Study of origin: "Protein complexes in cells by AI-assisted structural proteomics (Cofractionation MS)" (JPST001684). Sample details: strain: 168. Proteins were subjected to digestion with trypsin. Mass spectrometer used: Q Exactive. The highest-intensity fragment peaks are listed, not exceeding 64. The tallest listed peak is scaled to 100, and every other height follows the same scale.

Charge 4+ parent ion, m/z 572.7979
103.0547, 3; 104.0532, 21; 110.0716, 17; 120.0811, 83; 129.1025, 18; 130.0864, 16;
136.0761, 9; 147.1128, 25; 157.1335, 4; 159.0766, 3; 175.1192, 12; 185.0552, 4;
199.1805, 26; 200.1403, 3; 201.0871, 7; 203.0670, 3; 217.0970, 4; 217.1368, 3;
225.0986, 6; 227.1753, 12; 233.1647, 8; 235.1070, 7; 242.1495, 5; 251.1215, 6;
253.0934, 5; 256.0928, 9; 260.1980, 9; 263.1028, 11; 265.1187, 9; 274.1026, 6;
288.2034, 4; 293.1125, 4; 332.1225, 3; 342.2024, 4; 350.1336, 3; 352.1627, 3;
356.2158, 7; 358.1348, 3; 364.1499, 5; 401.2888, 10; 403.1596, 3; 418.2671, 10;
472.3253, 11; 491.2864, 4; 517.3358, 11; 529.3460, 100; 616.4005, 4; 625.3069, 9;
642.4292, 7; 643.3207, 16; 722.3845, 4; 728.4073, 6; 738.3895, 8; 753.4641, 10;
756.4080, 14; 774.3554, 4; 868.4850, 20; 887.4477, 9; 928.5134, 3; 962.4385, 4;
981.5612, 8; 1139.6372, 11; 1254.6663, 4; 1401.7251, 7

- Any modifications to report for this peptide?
  The answer is no.

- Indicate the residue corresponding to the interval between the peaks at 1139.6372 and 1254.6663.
  Subtraction gives 115.0291, which matches the residue mass of aspartate (D) (115.0269).

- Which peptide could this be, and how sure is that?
  IFSHGTLMFDSAIDHVVSALK (99%)

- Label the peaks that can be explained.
  120.0811  immonium F
147.1128  y1
104.0532  immonium M
868.4850  y8
129.1025  y1-H2O
110.0716  immonium H
130.0864  y1-NH3
643.3207  b6
756.4080  b7
263.1028  int FD
1139.6372  y11
517.3358  y5
418.2671  y4
753.4641  y7
256.0928  int DSA-H2O
260.1980  y2
625.3069  b6-H2O
887.4477  b8
233.1647  a2
738.3895  b7-H2O
981.5612  y9
235.1070  int FS
1401.7251  y13
274.1026  int DSA
728.4073  a7
225.0986  int SH
253.0934  int DH
491.2864  y9++
616.4005  y6
1254.6663  y12
185.0552  int DS-H2O
217.0970  int FS-H2O
332.1225  int FDS-H2O
159.0766  int GT
350.1336  int FDS
203.0670  int DS
352.1627  int DHV